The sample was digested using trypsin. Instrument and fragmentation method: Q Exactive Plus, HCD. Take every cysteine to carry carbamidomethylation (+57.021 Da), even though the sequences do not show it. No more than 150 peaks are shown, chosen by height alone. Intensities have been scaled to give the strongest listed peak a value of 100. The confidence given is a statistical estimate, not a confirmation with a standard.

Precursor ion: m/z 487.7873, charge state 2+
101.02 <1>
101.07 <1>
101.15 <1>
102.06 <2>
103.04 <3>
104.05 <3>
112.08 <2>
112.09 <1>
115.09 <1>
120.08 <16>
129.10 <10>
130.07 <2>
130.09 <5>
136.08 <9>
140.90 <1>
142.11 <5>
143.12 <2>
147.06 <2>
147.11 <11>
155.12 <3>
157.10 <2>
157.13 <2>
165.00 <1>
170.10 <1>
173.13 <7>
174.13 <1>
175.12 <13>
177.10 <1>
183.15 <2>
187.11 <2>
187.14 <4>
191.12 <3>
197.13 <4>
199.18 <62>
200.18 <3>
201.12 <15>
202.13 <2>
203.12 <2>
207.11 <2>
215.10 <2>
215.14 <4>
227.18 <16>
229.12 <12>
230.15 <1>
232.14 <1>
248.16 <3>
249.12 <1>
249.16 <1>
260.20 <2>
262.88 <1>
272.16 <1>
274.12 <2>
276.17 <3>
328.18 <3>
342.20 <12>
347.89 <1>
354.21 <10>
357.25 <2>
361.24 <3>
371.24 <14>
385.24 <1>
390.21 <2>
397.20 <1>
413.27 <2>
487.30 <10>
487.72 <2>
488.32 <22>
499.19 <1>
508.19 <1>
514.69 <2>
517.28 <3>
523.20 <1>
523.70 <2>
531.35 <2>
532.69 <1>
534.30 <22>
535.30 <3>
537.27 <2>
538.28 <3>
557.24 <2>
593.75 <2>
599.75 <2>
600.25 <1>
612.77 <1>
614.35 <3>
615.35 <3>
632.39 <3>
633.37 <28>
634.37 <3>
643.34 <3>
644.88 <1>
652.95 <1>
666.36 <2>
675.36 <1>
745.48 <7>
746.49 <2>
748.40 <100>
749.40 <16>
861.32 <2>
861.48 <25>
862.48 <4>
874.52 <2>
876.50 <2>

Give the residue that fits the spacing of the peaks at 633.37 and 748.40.
The step is 115.03; aspartate (D) has residue mass 115.03 and matches it.

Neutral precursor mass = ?
973.560 Da, from (m/z − 1.00728) × 2.

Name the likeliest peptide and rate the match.
ILDVYPVR (very strong, 99%)

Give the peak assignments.
112.09 R-NH3 immonium, 136.08 Y immonium, 175.12 y1, 187.11 int DV-CO, 197.13 int PV, 199.18 a2, 200.18 a2 isotope, 201.12 int LD-CO, 202.13 int LD-CO isotope, 215.10 int DV, 227.18 b2, 229.12 int LD, 328.18 int LDV, 342.20 b3, 354.21 y3-NH3, 371.24 y3, 517.28 y4-NH3, 534.30 y4, 535.30 y4 isotope, 633.37 y5, 634.37 y5 isotope, 748.40 y6, 749.40 y6 isotope, 861.48 y7, 862.48 y7 isotope

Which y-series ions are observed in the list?
y1, y3, y4, y5, y6 and y7.